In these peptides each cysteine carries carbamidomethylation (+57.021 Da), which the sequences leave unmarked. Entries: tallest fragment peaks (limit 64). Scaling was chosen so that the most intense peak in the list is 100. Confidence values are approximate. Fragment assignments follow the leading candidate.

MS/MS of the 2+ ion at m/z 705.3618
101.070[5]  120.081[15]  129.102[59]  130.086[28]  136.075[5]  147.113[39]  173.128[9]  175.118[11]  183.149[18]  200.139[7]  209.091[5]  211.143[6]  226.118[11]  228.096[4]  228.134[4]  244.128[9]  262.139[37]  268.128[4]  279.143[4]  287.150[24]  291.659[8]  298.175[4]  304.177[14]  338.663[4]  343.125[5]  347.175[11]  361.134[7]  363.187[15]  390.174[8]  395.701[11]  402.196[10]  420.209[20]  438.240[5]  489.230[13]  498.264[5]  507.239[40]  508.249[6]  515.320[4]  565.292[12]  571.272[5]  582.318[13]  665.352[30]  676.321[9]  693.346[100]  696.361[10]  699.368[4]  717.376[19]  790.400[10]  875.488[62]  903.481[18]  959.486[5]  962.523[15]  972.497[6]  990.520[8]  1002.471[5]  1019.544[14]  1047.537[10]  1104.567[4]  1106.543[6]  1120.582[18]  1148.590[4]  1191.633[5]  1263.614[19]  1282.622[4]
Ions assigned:
ion	m/z
immonium Q	101.070
immonium F	120.081
y1-H2O	129.102
y1-NH3	130.086
y1	147.113
int(PI-CO)	183.149
int(PI)	211.143
int(QP)	226.118
y2-H2O	244.128
y2	262.139
b2-NH3	287.150
int(PIS)	298.175
b2	304.177
b6-NH3^2+	338.663
b6^2+	347.175
int(SGTD)	361.134
y3	363.187
int(FGGQ)	390.174
b7^2+	395.701
y4-H2O	402.196
y4	420.209
y5-H2O	489.230
y5	507.239
b5	565.292
int(PISGTD)	571.272
a6	665.352
b6-NH3	676.321
b6	693.346
p-H2O^2+	696.361
y7-H2O	699.368
y7	717.376
b7	790.400
a8	875.488
b8	903.481
y10	959.486
a9	962.523
b9-H2O	972.497
b9	990.520
a10	1019.544
b10	1047.537
y11	1106.543
b11	1148.590
b12	1263.614
Interpretation: FRFGGQPISGTDK (0.99)
Modifications: none
Chemical formula: C63H96N18O19
Monoisotopic mass: 1408.7099 Da
Bonds covered: 10 of 12
Residues whose order the peaks leave open: F1-R2

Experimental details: Conditions of this sample: run type: standard. Fragmentation used: HCD. The sample consists of synthetic peptides.